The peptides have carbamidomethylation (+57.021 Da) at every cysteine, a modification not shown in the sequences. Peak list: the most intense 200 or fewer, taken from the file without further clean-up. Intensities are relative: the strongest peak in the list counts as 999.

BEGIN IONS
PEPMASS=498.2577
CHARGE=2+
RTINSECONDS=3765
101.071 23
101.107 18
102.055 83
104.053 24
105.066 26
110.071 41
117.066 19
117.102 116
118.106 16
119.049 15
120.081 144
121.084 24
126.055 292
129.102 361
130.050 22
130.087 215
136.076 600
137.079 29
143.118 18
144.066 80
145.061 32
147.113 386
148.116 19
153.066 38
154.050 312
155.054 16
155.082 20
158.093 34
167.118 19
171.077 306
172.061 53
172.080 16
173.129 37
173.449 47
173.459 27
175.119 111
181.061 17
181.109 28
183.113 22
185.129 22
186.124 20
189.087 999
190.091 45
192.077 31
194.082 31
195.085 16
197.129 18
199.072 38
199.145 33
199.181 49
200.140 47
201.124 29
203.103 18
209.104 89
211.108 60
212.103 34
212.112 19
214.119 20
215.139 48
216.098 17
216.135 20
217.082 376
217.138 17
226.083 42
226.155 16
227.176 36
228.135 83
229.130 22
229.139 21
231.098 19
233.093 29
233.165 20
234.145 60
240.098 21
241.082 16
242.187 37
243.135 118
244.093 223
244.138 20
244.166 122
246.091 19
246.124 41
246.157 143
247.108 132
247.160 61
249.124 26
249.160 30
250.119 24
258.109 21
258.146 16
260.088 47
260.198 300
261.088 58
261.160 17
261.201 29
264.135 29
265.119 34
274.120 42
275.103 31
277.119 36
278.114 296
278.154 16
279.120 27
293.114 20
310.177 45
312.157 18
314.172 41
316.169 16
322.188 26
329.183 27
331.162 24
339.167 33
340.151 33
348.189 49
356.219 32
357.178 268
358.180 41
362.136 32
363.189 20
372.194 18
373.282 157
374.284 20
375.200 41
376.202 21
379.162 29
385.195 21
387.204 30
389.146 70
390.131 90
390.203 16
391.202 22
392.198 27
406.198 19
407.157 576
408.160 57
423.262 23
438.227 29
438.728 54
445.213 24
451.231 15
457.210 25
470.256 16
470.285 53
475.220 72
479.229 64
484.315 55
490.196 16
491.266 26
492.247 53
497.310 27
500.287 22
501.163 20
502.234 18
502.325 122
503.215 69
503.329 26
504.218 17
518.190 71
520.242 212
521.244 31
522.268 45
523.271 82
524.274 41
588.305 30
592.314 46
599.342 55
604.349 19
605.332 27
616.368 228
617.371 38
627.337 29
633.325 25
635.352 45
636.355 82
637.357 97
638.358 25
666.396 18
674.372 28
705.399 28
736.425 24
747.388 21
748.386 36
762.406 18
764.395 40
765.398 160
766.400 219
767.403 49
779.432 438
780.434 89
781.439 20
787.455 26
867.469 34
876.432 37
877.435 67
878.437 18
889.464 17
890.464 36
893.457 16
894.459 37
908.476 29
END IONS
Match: SEYNELLK (99%)
Mods: none | Precursor error: +3.7 ppm | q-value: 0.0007 | Species: Fusobacterium nucleatum | Observed mass: 994.501 Da | Residues the ladder does not order: none
Labelled peaks: 147.11 is y1, 260.20 is y2, 373.28 is y3, 502.33 is y4, 616.37 is y5, 779.43 is y6, 908.48 is y7, 217.08 is b2, 129.10 is y1-H2O, 130.09 is y1-NH3, 242.19 is y2-H2O, 484.32 is y4-H2O, 599.34 is y5-NH3, 762.41 is y6-NH3, 890.46 is y7-H2O, 199.07 is b2-H2O, 362.14 is b3-H2O, 189.09 is a2, 339.17 is internal NEL-H2O, 356.22 is internal ELL, 357.18 is internal NEL, 389.15 is internal EYN-H2O, 407.16 is internal EYN, 520.24 is internal YNEL, 101.11 is immonium K, 102.06 is immonium E, 136.08 is immonium Y, 137.08 is immonium Y+i, 148.12 is y1+i, 190.09 is a2+i, 261.20 is y2+i, 358.18 is internal NEL+i, 374.28 is y3+i, 408.16 is internal EYN+i, 503.33 is y4+i, 521.24 is internal YNEL+i, 617.37 is y5+i, 780.43 is y6+i, 781.44 is y6+2i

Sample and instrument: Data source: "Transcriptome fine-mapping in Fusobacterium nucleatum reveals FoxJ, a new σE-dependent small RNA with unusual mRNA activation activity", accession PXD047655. Source species: Fusobacterium nucleatum subsp. nucleatum ATCC 23726. The study maps transcript 5' and 3' ends in Fusobacterium nucleatum and characterises FoxJ, a sigma E-dependent small RNA. Proteomics compared cells overexpressing FoxJ from a plasmid with empty-plasmid controls, by analysis of an excised SDS gel band and by label-free total proteome analysis. The sample: strain: ATCC 23726; material: cells; genome: NZ_CP028109.1. The proteins were cleaved with trypsin. Acquired on Orbitrap Fusion with HCD.